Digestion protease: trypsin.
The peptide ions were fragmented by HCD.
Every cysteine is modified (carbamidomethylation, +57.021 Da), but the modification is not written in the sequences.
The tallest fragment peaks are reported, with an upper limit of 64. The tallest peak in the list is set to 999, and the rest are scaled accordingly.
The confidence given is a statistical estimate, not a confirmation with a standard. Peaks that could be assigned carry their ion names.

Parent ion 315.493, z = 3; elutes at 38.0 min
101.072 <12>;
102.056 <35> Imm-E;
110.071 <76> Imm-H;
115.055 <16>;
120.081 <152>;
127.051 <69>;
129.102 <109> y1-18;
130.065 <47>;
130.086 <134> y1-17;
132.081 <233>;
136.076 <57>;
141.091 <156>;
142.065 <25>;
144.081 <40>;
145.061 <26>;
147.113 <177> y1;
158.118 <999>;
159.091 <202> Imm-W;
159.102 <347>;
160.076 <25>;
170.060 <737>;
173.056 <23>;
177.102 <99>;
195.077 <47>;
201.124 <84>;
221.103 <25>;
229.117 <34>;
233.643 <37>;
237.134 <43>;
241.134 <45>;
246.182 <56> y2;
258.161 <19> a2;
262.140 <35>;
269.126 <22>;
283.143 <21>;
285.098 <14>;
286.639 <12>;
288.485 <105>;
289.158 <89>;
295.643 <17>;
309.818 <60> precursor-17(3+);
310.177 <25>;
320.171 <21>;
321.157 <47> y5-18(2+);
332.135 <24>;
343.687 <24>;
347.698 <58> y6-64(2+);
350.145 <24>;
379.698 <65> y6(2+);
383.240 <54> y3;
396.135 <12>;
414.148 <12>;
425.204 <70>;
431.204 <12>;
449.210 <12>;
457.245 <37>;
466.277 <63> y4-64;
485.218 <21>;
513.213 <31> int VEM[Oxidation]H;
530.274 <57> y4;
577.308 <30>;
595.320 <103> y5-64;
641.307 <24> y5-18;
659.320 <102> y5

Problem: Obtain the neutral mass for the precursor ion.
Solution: 943.457 Da, i.e. (m/z − 1.00728) × 3.

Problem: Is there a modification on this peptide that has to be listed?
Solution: Yep: oxidation on M4.

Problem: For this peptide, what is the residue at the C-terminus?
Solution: K, lysine.

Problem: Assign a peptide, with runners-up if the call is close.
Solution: WVEM[Oxidation]HVK - 99%

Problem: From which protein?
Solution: Retinol dehydrogenase 5 (RDH5, Q92781), residues 95 to 101.

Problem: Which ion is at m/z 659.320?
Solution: The ion observed at m/z 659.320 is y5. It represents the last 5 residues (EMHVK), charge 1+.

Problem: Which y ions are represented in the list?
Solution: y1, y2, y3, y4, y5 and y6.

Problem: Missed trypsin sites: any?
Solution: No, none.